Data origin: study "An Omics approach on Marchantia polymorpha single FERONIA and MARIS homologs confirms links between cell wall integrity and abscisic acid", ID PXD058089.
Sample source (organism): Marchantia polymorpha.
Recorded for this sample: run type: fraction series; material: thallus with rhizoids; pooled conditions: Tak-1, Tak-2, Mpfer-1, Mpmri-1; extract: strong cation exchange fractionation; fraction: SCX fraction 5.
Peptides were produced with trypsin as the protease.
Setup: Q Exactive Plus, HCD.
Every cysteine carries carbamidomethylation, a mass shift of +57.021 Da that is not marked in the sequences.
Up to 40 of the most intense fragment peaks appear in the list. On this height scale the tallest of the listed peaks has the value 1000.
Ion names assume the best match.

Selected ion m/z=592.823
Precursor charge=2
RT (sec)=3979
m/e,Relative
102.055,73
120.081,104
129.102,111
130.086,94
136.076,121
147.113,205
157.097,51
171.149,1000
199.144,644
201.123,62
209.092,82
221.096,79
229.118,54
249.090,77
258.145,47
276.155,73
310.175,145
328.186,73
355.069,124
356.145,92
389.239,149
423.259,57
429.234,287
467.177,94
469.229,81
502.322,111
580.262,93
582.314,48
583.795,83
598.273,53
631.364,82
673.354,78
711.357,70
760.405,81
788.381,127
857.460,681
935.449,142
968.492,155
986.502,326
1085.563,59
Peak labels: y1 (147.113); y2 (276.155); y3 (389.239); y4 (502.322); y5 (631.364); y6 (760.405); y7 (857.460); y7²⁺ (429.234); y8 (986.502); y9 (1085.563); b2 (199.144); b3 (328.186); y1-H2O (129.102); y1-NH3 (130.086); y2-H2O (258.145); y8-H2O (968.492); b3-H2O (310.175); a2 (171.149); VE-CO internal (201.123); VE internal (229.118); EPE internal (356.145); PEEI internal (469.229); PEEIL internal (582.314); PEEILE internal (711.357); imm E (102.055)
Likeliest peptide: VVEPEEILEK
Match confidence: 99%
Modifications: none; Bonds covered: 9 of 9; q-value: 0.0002; From protein: Methanethiol oxidase (AXG93_4101s1030, A0A176VE88); Species: Marchantia polymorpha; Order not fixed by the main ion series: none
Probably co-isolated: M[Oxidation]TFDSYLYK (2+, m/z 592.27): b2 (249.090); y3 (423.259); y5 (673.354); y6 (788.381); y7 (935.449)